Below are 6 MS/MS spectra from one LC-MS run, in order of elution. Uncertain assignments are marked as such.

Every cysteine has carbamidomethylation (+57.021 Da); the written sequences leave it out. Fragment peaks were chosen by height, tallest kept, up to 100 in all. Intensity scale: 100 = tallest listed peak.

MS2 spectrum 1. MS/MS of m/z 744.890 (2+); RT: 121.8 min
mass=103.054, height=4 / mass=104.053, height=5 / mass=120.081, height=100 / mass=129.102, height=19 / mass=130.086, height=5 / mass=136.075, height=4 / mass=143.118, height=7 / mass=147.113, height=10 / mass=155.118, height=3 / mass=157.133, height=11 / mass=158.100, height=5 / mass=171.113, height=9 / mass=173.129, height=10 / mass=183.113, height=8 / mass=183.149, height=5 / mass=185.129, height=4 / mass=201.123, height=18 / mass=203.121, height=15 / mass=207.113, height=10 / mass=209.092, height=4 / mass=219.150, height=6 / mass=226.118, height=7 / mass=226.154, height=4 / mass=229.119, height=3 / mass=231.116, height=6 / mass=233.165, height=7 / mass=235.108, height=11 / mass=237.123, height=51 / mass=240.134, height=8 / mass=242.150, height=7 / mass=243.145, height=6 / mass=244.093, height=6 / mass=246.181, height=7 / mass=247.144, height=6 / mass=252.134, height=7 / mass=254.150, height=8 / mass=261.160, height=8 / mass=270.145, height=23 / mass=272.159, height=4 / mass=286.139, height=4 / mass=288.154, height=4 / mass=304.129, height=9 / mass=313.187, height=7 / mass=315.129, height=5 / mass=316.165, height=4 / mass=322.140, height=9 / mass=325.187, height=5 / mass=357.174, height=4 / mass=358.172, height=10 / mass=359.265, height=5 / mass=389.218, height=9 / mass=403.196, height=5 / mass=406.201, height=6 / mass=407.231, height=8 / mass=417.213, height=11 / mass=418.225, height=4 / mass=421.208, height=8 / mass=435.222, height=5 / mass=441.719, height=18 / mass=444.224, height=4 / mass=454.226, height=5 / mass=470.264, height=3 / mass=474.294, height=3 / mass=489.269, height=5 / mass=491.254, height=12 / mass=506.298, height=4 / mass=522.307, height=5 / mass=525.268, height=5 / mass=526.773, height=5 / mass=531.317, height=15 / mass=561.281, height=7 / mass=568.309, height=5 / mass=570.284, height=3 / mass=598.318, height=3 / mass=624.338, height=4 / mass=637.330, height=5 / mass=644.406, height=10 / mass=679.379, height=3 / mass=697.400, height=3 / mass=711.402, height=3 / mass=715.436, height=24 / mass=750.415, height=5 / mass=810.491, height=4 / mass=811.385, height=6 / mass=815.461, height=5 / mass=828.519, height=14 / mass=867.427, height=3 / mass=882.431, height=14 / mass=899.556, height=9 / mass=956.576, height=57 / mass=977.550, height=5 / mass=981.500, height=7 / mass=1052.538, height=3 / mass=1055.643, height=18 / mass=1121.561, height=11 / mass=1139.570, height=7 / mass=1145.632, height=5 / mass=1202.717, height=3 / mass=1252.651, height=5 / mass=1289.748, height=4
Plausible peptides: {"NKDPINEAVASLFA": "99%"}
Modifications: none; Monoisotopic mass: 1487.7620 Da; Explained intensity: 36%; Cleavages seen: 9 of 13; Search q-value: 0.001
Fragment matches:
imm F 120.081
b2-17 226.118
y2 237.123
int. AVA 242.150
b2 243.145
int. ASL-18 254.150
int. ASL 272.159
int. NEA 315.129
int. PIN 325.187
int. INE 357.174
b3 358.172
b7^2 406.201
b8^2 441.719
int. PINE 454.226
b9^2 491.254
int. PINEA 525.268
b10^2 526.773
b11-18^2 561.281
b5 568.309
b11^2 570.284
int. PINEAV 624.338
b8 882.431
b9 981.500
b10 1052.538
b11-18 1121.561
b11 1139.570
b12 1252.651

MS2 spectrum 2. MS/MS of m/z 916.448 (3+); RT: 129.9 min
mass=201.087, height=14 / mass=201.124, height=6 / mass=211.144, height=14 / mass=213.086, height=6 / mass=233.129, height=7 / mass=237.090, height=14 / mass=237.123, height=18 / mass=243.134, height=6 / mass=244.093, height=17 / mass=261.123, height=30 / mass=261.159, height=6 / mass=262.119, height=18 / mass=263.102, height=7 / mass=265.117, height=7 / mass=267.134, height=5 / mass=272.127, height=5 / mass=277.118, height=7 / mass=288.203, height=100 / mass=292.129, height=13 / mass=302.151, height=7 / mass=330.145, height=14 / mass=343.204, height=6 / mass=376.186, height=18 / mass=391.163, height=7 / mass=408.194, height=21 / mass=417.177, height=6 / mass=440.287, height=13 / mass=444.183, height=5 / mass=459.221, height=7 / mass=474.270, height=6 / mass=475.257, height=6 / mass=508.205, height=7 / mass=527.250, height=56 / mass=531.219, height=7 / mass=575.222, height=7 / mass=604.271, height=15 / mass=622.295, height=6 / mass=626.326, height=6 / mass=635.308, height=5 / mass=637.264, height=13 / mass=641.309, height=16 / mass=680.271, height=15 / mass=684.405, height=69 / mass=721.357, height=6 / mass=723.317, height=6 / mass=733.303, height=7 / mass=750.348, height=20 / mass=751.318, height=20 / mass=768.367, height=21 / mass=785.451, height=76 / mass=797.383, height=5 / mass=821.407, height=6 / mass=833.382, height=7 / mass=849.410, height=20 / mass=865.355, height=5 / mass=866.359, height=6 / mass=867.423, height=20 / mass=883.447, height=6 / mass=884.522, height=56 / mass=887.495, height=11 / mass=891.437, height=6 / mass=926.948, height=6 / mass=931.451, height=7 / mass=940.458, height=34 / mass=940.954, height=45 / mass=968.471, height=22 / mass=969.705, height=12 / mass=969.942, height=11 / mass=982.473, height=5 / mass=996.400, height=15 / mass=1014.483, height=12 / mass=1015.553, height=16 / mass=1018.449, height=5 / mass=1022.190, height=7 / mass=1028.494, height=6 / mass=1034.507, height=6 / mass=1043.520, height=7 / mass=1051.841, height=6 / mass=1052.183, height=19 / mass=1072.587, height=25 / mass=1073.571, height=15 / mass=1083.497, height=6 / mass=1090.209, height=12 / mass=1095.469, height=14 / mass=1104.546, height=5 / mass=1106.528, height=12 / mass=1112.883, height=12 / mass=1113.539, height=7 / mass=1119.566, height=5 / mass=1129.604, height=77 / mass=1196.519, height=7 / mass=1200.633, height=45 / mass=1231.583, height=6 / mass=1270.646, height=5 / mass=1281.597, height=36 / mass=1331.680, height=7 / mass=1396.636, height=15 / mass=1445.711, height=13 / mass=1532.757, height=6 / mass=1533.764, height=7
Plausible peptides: {"TYQDFLVPSYSGGMAGGMVTPIADIR with an M+1 precursor": "99%"}
Modifications: none; Monoisotopic mass: 2745.3142 Da; Explained intensity: 53%; Cleavages seen: 16 of 25; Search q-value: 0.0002
Fragment matches:
int. VT 201.124
int. PI 211.144
a2 237.123
int. QD 244.093
int. FL 261.159
int. DF 263.102
b2 265.117
y2 288.203
int. YQ 292.129
int. DFL 376.186
int. QDF 391.163
y4 474.270
int. DFLV 475.257
b4 508.205
b5-18 637.264
y6 684.405
b6-18 750.348
b6 768.367
y7 785.451
b7-18 849.410
b7 867.423
y8 884.522
y19-18^2 931.451
y19^2 940.458
y19^2 isotope 940.954
y9 1015.553
y10 1072.587
y11 1129.604
y12 1200.633
y13 1331.680
y15 1445.711
y16 1532.757
y16 isotope 1533.764

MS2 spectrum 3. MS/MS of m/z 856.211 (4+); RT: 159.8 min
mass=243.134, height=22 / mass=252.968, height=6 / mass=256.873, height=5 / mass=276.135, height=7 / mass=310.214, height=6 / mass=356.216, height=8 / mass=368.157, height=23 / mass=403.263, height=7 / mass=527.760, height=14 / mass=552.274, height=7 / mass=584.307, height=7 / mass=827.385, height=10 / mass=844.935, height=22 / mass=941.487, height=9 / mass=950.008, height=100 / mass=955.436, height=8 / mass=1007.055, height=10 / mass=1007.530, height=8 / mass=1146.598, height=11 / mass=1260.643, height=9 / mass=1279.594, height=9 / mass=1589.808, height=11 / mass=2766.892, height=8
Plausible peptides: {"EQQLAQEQVLELLPLVSEINAVSEELDKQK with an M+1 precursor": "90%"}
Modifications: none; Monoisotopic mass: 3419.8035 Da; Explained intensity: 80%; Cleavages seen: 8 of 29; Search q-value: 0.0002
Fragment matches:
int. LE 243.134
int. PLV 310.214
int. LEL 356.216
b3-18 368.157
y3 403.263
b5-18 552.274
b7 827.385
y15^2 844.935
y17-17^2 941.487
y17^2 950.008
b8 955.436
y10 1146.598
y11 1260.643
b11-17 1279.594
y14 1589.808

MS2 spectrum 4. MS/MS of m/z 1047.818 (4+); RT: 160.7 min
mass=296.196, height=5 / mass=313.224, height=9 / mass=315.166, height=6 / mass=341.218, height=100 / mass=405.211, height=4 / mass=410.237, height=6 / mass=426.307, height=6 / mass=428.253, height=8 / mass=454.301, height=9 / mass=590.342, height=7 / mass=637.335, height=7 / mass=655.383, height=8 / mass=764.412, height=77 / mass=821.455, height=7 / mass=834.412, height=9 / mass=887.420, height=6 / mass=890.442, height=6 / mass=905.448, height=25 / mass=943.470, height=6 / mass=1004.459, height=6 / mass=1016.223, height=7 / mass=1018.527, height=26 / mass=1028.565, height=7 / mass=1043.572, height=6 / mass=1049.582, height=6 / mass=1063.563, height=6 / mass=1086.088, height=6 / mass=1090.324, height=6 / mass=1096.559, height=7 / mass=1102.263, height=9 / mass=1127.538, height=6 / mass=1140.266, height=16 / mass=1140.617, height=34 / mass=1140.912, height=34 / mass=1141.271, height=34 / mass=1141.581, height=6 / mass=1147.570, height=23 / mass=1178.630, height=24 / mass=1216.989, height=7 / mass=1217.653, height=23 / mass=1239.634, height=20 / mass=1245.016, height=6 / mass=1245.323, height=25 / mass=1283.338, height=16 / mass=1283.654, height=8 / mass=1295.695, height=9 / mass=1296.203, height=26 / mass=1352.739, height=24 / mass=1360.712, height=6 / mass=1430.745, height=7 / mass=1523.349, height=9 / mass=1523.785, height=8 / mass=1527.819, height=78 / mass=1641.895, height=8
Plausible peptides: {"LNIISNLDCVNQVIGVHQLSQSLLPAIVELAEDTKWR with an M+2 precursor": "80%"}
Fragment matches:
a3 313.224
int. ISN 315.166
b3 341.218
a4 426.307
int. NIIS 428.253
b4 454.301
y4 590.342
b6 655.383
y13^2 764.412
y6 834.412
y7-18 887.420
y7 905.448
y8 1018.527
y18^2 1028.565
y30^3 1140.266
y20-17^2 1140.617
y9 1147.570
y21^2 1217.653
y23^2 1295.695
y23^2 isotope 1296.203
y12 1430.745
y13 1527.819

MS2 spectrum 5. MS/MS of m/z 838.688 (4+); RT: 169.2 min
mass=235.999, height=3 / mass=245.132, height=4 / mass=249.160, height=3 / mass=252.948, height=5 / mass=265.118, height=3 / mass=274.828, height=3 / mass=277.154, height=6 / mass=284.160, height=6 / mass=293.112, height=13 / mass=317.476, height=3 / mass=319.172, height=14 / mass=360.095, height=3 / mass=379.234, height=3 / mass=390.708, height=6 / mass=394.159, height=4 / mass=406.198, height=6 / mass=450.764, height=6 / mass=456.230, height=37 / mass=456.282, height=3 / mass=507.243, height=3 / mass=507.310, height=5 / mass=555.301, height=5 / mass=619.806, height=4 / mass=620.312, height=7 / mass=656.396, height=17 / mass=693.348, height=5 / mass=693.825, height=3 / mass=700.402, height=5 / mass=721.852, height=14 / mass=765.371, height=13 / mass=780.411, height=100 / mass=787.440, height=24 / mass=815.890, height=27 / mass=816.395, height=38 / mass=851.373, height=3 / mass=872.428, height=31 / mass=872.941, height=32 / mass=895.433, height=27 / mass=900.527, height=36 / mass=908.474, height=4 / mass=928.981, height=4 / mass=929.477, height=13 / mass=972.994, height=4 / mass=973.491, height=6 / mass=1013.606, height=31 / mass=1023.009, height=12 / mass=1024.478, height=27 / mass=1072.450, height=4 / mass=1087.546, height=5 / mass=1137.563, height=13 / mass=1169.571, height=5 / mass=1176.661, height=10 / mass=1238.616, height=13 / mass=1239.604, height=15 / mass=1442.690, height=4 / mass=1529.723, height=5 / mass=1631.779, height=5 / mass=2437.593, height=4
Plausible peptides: {"SLKDLVMLLYETSLLTSGFTLEDPQVHSGR with an M+2 precursor": "99%"}
Modifications: none; Monoisotopic mass: 3348.7275 Da; Explained intensity: 84%; Cleavages seen: 20 of 29; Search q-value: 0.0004
Fragment matches:
int. ML 245.132
int. LY-28 249.160
int. YE-28 265.118
int. LY 277.154
int. YE 293.112
y3 319.172
y7^2 390.708
int. YET 394.159
int. LYE 406.198
b8^2 450.764
y4 456.230
int. KDLV 456.282
int. LYET 507.243
b9^2 507.310
y5 555.301
y11^2 619.806
y11^2 isotope 620.312
b6 656.396
y12^2 693.348
y13^2 721.852
y14^2 765.371
y7 780.411
b7 787.440
y15^2 815.890
y15^2 isotope 816.395
y16^2 872.428
y8 895.433
b8 900.527
y17^2 928.981
y17^2 isotope 929.477
b9 1013.606
y19^2 1023.009
y9 1024.478
y20^2 1087.546
y10 1137.563
b10 1176.661
y11 1238.616
y13 1442.690
y14 1529.723

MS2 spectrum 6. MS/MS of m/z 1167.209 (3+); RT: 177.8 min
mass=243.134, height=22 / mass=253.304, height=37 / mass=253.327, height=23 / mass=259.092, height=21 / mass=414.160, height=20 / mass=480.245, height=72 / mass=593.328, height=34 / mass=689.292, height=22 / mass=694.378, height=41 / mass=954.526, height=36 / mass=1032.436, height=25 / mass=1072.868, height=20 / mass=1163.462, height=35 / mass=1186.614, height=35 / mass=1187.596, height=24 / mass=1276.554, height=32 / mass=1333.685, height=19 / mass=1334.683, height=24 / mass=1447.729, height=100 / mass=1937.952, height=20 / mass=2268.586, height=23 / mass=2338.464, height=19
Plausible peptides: {"SPNDQFLDDMIEEASGSTINFTMFLTLFGEK with an M+2 precursor": "90%"}
Modifications: none; Monoisotopic mass: 3496.6054 Da; Explained intensity: 76%; Cleavages seen: 12 of 30; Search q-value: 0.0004
Fragment matches:
int. IE 243.134
int. EE 259.092
b4 414.160
y4 480.245
y5 593.328
b6 689.292
y6 694.378
y8 954.526
b9 1032.436
b10 1163.462
y10 1186.614
b11 1276.554
y11 1333.685
y11 isotope 1334.683
y12 1447.729

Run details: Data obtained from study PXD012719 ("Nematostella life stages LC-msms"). Species: Nematostella vectensis. Proteolysis was carried out with trypsin. The mass spectrometer used was Q Exactive, with HCD as the fragmentation method.